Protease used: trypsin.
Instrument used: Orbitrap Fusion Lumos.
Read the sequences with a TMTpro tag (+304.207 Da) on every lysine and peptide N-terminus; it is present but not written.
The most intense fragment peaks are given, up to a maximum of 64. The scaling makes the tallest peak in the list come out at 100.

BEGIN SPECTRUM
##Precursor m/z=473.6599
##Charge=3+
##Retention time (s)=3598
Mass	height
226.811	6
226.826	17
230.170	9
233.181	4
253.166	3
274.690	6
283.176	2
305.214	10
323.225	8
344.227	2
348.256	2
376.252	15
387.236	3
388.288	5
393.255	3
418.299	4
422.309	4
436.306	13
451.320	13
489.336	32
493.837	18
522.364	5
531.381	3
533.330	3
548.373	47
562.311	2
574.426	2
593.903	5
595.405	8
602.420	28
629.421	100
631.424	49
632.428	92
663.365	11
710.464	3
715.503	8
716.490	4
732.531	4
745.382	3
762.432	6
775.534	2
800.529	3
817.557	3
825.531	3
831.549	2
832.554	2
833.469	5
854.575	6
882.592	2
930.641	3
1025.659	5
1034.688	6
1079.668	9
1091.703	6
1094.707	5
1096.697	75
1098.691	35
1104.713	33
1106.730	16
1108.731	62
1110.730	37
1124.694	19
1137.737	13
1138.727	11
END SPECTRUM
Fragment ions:
mz,ion
451.320,y1
548.373,y2
274.690,y2²⁺
817.557,y4
930.641,y5
522.364,y6²⁺
376.252,b1
489.336,b2
602.420,b3
715.503,b4
436.306,b5²⁺
344.227,y3-NH3²⁺
800.529,y4-NH3
854.575,b5-NH3
348.256,a1
574.426,a3
305.214,whole tag
Likeliest peptide: ALILRPK
How sure: very high, 99%
Theoretical neutral mass: 1417.9630 Da
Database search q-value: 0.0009